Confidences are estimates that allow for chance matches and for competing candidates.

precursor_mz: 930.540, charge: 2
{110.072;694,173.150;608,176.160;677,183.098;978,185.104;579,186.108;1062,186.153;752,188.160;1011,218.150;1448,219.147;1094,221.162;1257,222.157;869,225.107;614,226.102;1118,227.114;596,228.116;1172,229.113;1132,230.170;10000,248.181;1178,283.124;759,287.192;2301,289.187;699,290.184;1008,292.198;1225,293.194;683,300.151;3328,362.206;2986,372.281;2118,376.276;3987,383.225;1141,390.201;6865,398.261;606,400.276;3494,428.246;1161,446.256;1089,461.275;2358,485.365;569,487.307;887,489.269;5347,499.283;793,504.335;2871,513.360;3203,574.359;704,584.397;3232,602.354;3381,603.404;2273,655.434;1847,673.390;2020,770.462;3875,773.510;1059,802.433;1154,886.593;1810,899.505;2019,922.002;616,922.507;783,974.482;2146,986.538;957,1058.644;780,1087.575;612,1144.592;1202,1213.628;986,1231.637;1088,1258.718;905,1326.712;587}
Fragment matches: 376.276 -> y1 +K[+229.1629], 504.335 -> y2 +Q, 603.404 -> y3 +V, 773.510 -> y5 +GI, 886.593 -> y6 +L, 1058.644 -> y8 +GD, 1258.718 -> y10 +AE, 390.201 -> b1 +[+229.1629]-C[+57.0215], 489.269 -> b2 +V, 602.354 -> b3 +I, 673.390 -> b4 +A, 802.433 -> b5 +E, 974.482 -> b7 +GD, 1087.575 -> b8 +L, 1144.592 -> b9 +G, 487.307 -> y2-NH3, 362.206 -> a1, 461.275 -> a2, 574.359 -> a3, 230.170 -> cleaved tag
Best match: [+229.1629]-C[+57.0215]VIAEGDLGIVQK[+229.1629]
Confidence: almost certain, 99%
Modifications: a TMT 6/10/11-plex tag on the N-terminus, carbamidomethylation on C1 and a TMT 6/10/11-plex tag on K13
Monoisotopic mass: 1859.0592 Da
Bond coverage: 11 of 12
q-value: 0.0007
From protein: 3'(2'),5'-bisphosphate nucleotidase 1 (Bpnt1, Q9Z0S1)
Taxon: Mus musculus
Residues whose order the peaks leave open: G6-D7

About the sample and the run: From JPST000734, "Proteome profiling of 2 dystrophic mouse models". Source organism: Mus musculus. Experimental condition: strain: C57BL/6 background; material: tibialis anterior muscle; health: mixed: healthy and Duchenne muscular dystrophy models; multiplexed genotypes: wild type, mdx, mdx52 (3 mice each); fraction: IEF fraction 39. The proteins underwent trypsin digestion. Data were collected with HCD fragmentation on Q Exactive.